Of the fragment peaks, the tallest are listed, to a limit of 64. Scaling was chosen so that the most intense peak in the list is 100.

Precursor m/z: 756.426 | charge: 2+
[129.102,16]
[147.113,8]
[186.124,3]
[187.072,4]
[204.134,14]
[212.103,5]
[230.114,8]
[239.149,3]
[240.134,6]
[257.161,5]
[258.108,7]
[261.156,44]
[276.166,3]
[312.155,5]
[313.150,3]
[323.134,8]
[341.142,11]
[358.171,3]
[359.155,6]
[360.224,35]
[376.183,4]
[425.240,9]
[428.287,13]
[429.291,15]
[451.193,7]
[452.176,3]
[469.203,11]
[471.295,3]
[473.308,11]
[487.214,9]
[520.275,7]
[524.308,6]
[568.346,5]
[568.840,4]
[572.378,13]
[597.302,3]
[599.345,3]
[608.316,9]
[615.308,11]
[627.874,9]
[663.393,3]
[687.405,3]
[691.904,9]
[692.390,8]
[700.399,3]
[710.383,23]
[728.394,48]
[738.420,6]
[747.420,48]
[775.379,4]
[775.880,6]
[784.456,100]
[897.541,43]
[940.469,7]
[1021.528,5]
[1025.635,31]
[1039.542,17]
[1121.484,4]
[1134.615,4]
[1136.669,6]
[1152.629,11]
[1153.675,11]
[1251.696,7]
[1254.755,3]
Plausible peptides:
#1 EGATQKIPDVIVGGK | 99%
Molecular formula: C66H114N18O22
Calculated mass: 1510.8355 Da
Explained intensity: 84%
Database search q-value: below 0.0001
Source protein: Twitching motility protein (Amuc_0166, B2ULW6)
Position in protein: 297-311
Order taken from the database: none
Annotation: 129.10 -> y1-18, 147.11 -> y1, 186.12 -> y2-18, 187.07 -> b2, 204.13 -> y2, 230.11 -> a3, 257.16 -> internal QK, 258.11 -> b3, 261.16 -> y3, 312.16 -> internal PDV, 341.14 -> b4-18, 358.17 -> internal GATQ, 359.16 -> b4, 360.22 -> y4, 425.24 -> internal IPDV, 469.20 -> b5-18, 471.30 -> internal TQKI, 473.31 -> y5, 487.21 -> b5, 520.28 -> b10^2, 524.31 -> internal PDVIV, 568.35 -> y11-18^2, 568.84 -> y11-17^2, 572.38 -> y6, 597.30 -> b6-18, 615.31 -> b6, 627.87 -> y12^2, 663.39 -> y13^2, 687.41 -> y7, 691.90 -> y14^2, 700.40 -> a7, 710.38 -> b7-18, 728.39 -> b7, 747.42 -> precursor-18^2, 784.46 -> y8, 897.54 -> y9, 940.47 -> b9, 1021.53 -> b10-18, 1025.64 -> y10, 1039.54 -> b10, 1134.62 -> b11-18, 1136.67 -> y11-17, 1152.63 -> b11, 1251.70 -> b12

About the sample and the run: The sample was obtained from Akkermansia muciniphila ATCC BAA-835. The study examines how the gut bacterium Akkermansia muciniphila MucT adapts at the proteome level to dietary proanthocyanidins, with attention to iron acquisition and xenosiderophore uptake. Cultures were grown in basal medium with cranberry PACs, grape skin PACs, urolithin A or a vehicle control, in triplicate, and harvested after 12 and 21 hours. Digestion of the proteins employed trypsin. The peptide ions were fragmented by HCD; the mass spectrometer was Orbitrap Exploris 480.